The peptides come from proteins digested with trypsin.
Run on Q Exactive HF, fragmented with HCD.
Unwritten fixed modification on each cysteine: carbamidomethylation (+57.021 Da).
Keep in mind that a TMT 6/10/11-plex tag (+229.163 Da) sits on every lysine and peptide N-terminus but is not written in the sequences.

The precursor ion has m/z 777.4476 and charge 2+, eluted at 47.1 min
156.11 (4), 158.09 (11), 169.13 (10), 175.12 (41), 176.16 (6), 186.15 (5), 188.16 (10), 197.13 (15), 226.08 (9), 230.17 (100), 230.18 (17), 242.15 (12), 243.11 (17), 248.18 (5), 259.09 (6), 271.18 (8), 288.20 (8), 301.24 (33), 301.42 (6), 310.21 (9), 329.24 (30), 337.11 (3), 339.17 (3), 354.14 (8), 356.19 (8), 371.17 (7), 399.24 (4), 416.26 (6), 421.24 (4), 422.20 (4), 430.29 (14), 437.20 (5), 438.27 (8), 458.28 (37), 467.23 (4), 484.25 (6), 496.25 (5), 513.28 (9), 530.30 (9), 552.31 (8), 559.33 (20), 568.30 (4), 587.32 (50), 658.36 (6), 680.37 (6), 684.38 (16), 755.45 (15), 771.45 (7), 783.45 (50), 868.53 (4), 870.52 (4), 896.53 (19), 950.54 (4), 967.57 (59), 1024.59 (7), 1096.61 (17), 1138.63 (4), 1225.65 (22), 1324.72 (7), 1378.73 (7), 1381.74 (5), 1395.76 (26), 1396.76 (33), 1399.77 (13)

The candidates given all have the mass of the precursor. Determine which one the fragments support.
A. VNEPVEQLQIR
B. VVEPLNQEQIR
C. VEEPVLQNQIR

Pick C, VEEPVLQNQIR. Tally of matched b and y ions: 6 for A, 6 for B and 18 for C.

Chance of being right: 99%
Marked peaks: 158.09 = y1-NH3, 169.13 = internal PV-CO, 175.12 = y1, 197.13 = internal PV, 230.17 = whole tag, 242.15 = internal LQ, 243.11 = internal QN, 259.09 = internal EE, 271.18 = y2-NH3, 288.20 = y2, 301.24 = a1, 310.21 = internal PVL, 329.24 = b1, 356.19 = internal LQN, 371.17 = internal QNQ, 399.24 = y3-NH3, 416.26 = y3, 430.29 = a2, 438.27 = internal PVLQ, 458.28 = b2, 484.25 = internal LQNQ, 513.28 = y4-NH3, 530.30 = y4, 552.31 = internal PVLQN, 559.33 = a3, 587.32 = b3, 658.36 = y5, 680.37 = internal PVLQNQ, 684.38 = b4, 755.45 = a5, 771.45 = y6, 783.45 = b5, 868.53 = a6, 870.52 = y7, 896.53 = b6, 950.54 = y8-NH3, 967.57 = y8, 1024.59 = b7, 1096.61 = y9, 1138.63 = b8, 1225.65 = y10